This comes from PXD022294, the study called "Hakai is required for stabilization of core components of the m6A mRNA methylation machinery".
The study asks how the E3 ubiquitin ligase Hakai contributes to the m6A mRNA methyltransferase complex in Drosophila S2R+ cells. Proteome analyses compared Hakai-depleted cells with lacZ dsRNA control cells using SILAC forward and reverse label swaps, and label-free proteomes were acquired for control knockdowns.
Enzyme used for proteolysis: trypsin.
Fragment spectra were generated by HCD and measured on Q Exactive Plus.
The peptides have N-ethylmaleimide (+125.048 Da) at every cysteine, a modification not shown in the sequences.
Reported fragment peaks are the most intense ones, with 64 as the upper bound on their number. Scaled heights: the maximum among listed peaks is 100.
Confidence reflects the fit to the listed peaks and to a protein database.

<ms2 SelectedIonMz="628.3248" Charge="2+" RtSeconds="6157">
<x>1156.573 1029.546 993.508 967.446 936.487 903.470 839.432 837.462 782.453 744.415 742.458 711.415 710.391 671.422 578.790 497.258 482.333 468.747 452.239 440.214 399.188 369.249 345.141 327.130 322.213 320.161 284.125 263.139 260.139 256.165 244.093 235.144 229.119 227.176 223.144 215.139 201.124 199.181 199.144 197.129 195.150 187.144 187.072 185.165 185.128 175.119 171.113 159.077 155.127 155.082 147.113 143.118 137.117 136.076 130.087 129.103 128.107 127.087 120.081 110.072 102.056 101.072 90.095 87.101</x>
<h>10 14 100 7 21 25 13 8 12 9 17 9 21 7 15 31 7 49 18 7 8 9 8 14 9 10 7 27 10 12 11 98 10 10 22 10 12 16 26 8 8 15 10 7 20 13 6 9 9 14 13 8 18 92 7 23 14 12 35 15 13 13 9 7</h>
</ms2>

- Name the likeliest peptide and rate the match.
  #1 VYGPECLIAR(+10) (prob. 99%)

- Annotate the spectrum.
  102.056 is imm E; 127.087 is int. GP-CO; 136.076 is imm Y; 155.082 is int. GP; 185.128 is y1; 199.181 is int. LI-CO; 227.176 is int. LI; 235.144 is a2; 256.165 is y2; 263.139 is b2; 284.125 is int. GPE; 320.161 is b3; 369.249 is y3; 468.747 is y7++; 482.333 is y4; 497.258 is y8++; 578.790 is y9++; 710.391 is y5; 839.432 is y6; 936.487 is y7; 993.508 is y8; 1156.573 is y9